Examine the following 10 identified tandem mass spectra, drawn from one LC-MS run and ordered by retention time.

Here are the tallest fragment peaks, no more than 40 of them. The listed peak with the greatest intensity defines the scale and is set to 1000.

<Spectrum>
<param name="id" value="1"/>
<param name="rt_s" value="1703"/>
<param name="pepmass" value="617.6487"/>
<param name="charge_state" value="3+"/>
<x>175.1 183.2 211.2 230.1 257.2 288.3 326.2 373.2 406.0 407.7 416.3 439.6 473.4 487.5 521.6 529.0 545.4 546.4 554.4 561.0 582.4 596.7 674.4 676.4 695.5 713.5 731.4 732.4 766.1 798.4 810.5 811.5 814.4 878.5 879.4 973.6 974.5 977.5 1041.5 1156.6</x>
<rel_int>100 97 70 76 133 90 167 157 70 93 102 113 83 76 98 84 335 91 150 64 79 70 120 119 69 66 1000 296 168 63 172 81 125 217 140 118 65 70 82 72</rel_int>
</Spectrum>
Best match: KKPLDIDYM[Oxidation]GEEQLR (99%)
Labelled peaks:
175.1,y1
257.2,b2
288.3,y2
326.2,a3
406.0,b7 2+
416.3,y3
439.6,y7 2+
487.5,b8 2+
521.6,y8 2+
545.4,y4
546.4,y4 isotope
561.0,b9 2+
582.4,b5
674.4,y5
695.5,b6
713.5,y6-H2O
731.4,y6
732.4,y6 isotope
810.5,b7
811.5,b7 isotope
878.5,y7
879.4,y7 isotope
973.6,b8
974.5,b8 isotope
1041.5,y8
1156.6,y9

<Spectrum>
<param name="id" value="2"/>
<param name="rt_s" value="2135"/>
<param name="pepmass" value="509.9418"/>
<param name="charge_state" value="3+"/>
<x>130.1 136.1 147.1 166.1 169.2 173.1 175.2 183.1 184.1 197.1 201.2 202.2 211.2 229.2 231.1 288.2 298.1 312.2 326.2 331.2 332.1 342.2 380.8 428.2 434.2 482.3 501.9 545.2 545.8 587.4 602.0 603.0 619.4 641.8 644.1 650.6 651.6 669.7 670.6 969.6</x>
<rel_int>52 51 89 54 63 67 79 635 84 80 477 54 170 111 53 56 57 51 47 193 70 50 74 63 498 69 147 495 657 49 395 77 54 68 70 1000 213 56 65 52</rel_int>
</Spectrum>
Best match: EVPISLEVSQDRR (99%)
Labelled peaks:
166.1,y2 2+
175.2,y1
201.2,a2
211.2,b2-H2O
229.2,b2
298.1,a3
326.2,b3
331.2,y2
380.8,y6 2+
434.2,b8 2+ or y11 3+
501.9,y8 2+
545.2,y9 2+
602.0,y10 2+
650.6,y11 2+

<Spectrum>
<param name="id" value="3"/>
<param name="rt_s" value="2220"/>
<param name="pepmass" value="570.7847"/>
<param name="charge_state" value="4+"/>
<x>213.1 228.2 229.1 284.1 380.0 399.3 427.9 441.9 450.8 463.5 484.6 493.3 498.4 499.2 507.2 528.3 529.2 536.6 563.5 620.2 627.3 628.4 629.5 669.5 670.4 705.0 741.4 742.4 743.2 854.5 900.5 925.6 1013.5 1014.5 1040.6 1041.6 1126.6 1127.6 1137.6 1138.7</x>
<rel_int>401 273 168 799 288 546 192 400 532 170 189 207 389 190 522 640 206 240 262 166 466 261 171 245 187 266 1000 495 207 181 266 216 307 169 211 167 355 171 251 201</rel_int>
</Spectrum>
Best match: QSYHHYTLLPDALNVEHSR (90%)
Labelled peaks:
380.0,y10 3+
399.3,y3
427.9,y7 2+
463.5,y8 2+
498.4,b4-H2O
528.3,y4
529.2,y4 isotope
563.5,b9-H2O 2+
627.3,y5
669.5,b11-H2O 2+
705.0,b12-H2O 2+
741.4,y6
742.4,y6 isotope
854.5,y7
900.5,b7-NH3
925.6,y8
1013.5,b8-NH3
1014.5,b8-NH3 isotope
1040.6,y9
1041.6,y9 isotope
1137.6,y10
1138.7,y10 isotope

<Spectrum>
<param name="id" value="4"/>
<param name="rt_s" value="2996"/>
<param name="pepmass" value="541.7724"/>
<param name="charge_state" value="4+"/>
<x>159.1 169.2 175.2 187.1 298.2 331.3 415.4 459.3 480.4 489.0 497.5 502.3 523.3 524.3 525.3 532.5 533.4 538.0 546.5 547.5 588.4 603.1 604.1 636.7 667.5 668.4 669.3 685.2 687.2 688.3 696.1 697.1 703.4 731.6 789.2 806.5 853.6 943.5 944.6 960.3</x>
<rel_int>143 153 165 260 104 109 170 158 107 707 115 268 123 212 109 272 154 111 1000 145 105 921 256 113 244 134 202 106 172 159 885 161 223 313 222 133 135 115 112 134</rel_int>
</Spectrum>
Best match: SGEGQEDAGELDFSGLLKRR (99%)
Labelled peaks:
175.2,y1
331.3,y2
415.4,y7 2+
459.3,b5 or y3
489.0,y8 2+
546.5,y9 2+
588.4,b6
603.1,y10 2+
667.5,y11 2+ or y5-H2O
685.2,b7-H2O or y5
696.1,y12 2+
703.4,b7
731.6,y13 2+
789.2,y14 2+
853.6,b17 2+ or y15 2+
960.3,b10

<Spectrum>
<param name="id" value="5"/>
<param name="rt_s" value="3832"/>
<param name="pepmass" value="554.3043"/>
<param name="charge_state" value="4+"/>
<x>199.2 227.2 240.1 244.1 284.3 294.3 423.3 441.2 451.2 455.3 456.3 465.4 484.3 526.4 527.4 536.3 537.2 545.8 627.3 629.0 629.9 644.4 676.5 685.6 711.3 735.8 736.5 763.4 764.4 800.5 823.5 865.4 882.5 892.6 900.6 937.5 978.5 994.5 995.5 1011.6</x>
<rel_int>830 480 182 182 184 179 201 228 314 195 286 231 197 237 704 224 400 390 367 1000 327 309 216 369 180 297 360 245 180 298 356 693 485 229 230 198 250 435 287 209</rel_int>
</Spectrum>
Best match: MEKLLETIDQLHLEFAKR (90%)
Labelled peaks:
423.3,b7 2+
484.3,b4-H2O
537.2,b9 2+
629.0,y10 2+
676.5,y11-H2O 2+
685.6,y11 2+
735.8,y12 2+
763.4,y6
800.5,y13 2+
900.6,y7
1011.6,b17-H2O 2+

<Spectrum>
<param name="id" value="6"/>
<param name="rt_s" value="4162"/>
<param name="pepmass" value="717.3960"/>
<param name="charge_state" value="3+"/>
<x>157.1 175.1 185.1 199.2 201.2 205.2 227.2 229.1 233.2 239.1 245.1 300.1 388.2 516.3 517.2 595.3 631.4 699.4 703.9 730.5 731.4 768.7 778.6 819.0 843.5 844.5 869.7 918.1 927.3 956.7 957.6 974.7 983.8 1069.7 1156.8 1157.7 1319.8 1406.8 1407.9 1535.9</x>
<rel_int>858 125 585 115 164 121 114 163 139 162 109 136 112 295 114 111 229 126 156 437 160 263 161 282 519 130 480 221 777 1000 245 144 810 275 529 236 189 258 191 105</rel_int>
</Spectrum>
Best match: AIIDTTESYSLLIVDKVNR (99%)
Labelled peaks:
157.1,y1-H2O or a2
175.1,y1
185.1,b2
388.2,y3
516.3,y4
517.2,y4 isotope
631.4,y5
703.9,y12 2+
730.5,y6
731.4,y6 isotope
768.7,y13 2+
819.0,y14 2+
843.5,y7
844.5,y7 isotope
869.7,y15 2+
918.1,y16-H2O 2+
927.3,y16 2+
956.7,y8
957.6,y8 isotope
974.7,y17-H2O 2+
983.8,y17 2+
1069.7,y9
1156.8,y10
1157.7,y10 isotope
1319.8,y11
1406.8,y12
1407.9,y12 isotope
1535.9,y13

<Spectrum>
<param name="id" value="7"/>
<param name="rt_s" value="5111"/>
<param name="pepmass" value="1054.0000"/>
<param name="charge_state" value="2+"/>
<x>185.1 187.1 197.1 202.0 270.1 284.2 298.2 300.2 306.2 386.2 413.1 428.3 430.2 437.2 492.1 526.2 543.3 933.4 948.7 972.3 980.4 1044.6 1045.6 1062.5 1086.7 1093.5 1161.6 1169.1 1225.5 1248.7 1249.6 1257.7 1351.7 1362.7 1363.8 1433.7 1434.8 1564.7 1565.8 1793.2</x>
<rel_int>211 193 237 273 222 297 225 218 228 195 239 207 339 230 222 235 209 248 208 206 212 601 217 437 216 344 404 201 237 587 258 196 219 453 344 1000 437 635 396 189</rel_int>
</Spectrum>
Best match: SNLDLMANSVEEAQIWMR (99%)
Labelled peaks:
185.1,b2-NH3
202.0,b2
298.2,b3-NH3
306.2,y2
413.1,b4-NH3
430.2,b4
492.1,y3
526.2,b5-NH3
543.3,b5
933.4,y7
1062.5,y8
1161.6,y9
1248.7,y10
1249.6,y10 isotope
1362.7,y11
1363.8,y11 isotope
1433.7,y12
1434.8,y12 isotope
1564.7,y13
1565.8,y13 isotope

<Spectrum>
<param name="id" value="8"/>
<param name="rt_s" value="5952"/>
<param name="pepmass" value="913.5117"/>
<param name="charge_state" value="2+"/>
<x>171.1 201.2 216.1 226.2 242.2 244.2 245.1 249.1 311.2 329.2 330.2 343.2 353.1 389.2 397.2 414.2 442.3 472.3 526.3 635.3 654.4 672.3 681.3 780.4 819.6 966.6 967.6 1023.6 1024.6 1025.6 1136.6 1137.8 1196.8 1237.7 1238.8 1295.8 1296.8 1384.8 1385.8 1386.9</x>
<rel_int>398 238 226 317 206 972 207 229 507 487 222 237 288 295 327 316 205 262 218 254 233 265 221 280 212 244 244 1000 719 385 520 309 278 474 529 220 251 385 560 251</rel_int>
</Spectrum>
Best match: LGASLFTIGFAIYEVPK (99%)
Labelled peaks:
171.1,b2
226.2,y2-H2O
242.2,b3
244.2,y2
311.2,b4-H2O
329.2,b4
343.2,y3
442.3,b5
472.3,y4
635.3,y5
672.3,b7-H2O
819.6,y7
966.6,y8
1023.6,y9
1024.6,y9 isotope
1136.6,y10
1137.8,y10 isotope
1237.7,y11
1384.8,y12

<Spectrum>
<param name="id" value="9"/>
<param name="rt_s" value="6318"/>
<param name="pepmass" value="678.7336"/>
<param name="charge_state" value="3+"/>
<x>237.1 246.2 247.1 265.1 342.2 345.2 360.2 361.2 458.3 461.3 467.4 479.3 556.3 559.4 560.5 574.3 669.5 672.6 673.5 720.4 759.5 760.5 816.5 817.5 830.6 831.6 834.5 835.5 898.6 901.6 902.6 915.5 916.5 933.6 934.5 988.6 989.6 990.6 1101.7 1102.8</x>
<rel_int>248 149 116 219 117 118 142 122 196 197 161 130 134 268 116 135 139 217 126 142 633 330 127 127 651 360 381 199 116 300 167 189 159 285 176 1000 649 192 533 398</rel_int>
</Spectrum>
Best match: YTLTIQNVLSAASLTLVVK (99%)
Labelled peaks:
237.1,a2
246.2,y2
265.1,b2
345.2,y3
360.2,b3-H2O
458.3,y4
461.3,b4-H2O
467.4,b8 2+
479.3,b4
559.4,y5
560.5,y5 isotope
574.3,b5-H2O
672.6,y6
720.4,b6
759.5,y7
760.5,y7 isotope
816.5,b7-H2O
817.5,b7-NH3
830.6,y8
831.6,y8 isotope
834.5,b7
835.5,b7 isotope
901.6,y9
902.6,y9 isotope
915.5,b8-H2O
933.6,b8
934.5,b8 isotope
988.6,y10
989.6,y10 isotope
1101.7,y11
1102.8,y11 isotope

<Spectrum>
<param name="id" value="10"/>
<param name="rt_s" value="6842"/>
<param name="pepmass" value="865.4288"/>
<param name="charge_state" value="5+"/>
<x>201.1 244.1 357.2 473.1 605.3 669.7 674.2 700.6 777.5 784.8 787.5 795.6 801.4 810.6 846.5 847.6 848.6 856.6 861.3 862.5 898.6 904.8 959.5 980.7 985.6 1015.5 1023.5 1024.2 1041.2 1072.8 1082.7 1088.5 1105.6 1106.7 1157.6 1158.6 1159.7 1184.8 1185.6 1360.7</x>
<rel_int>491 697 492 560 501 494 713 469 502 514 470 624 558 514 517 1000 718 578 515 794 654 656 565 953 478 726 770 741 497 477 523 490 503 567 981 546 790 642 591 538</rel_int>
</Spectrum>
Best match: AAPFNNWLDGAVEDLQDVWLVHSVEETQSLLTAHDQFK (90%)
Labelled peaks:
674.2,y5
801.4,b7
846.5,y7
959.5,y8
1023.5,y26 3+
1072.8,y9
1157.6,b11
1158.6,b11 isotope
1159.7,y10
1184.8,y20 2+

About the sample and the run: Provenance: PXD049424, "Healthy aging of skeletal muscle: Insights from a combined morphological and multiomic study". Sample from Homo sapiens. Recorded for this sample: material: skeletal muscle biopsy; clinical group: healthy (no neuromuscular disorder); extract: whole tissue protein lysate, tryptic digest. The peptides result from digestion with trypsin. Tandem mass spectra were obtained on Orbitrap Fusion Lumos by means of HCD fragmentation. Expect fragment mass errors of up to 0.5 m/z.